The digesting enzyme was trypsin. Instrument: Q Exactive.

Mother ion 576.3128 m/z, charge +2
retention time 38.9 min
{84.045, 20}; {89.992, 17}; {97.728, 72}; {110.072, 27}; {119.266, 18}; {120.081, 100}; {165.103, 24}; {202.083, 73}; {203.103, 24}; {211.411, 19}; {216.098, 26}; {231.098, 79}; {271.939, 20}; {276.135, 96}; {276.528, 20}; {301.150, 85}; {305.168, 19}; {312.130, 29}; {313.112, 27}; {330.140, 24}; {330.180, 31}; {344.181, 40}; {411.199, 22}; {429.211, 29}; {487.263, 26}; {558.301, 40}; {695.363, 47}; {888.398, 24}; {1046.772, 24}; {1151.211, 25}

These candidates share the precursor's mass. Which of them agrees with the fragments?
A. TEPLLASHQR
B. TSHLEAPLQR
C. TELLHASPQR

It's C: TELLHASPQR. The number of matched b and y ions is 1 for A, 0 for B and 5 for C.

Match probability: 99%
Assigned peaks:
- imm. E-H2O, 84.045
- imm. H, 110.072
- a(2), 203.103
- b(2), 231.098
- b(3), 344.181
- y(4), 487.263
- y(5), 558.301
- y(6), 695.363